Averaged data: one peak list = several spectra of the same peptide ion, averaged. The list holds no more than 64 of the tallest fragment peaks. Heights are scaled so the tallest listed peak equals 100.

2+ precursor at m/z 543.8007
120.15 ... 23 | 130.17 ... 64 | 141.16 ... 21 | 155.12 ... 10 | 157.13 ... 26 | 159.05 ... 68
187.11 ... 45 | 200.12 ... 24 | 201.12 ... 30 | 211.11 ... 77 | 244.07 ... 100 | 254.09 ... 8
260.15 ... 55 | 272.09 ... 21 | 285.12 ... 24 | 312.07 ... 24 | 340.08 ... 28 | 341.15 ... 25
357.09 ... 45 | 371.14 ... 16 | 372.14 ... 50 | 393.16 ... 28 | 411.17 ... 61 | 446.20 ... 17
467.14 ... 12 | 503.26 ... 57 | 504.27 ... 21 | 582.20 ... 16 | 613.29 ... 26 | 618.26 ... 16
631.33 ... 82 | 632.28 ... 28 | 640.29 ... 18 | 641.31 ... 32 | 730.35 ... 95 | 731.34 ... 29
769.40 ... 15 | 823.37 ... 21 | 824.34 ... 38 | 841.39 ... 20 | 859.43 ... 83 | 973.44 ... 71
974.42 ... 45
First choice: LNEVQGWIK 0.99
Modifications: none; Formula: C50H79N13O14; Calculated mass: 1085.5869 Da; Share of listed intensity explained: 56%; Backbone bonds with an ion: 7 of 8
Fragment ions: 260.15 is y2 | 446.20 is y3 | 503.26 is y4 | 631.33 is y5 | 730.35 is y6 | 859.43 is y7 | 973.44 is y8 | 357.09 is b3 | 641.31 is b6 | 841.39 is y7-H2O | 211.11 is b2-NH3 | 340.08 is b3-NH3 | 200.12 is a2 | 613.29 is a6 or y5-H2O | 159.05 is Imm-W | 504.27 is y4 M+1 | 632.28 is y5 M+1 | 731.34 is y6 M+1 | 974.42 is y8 M+1

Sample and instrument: Taxonomy: Zea mays. MS2 fragmentation method: HCD. Fragments were measured at unit resolution, so match them within 0.5 m/z.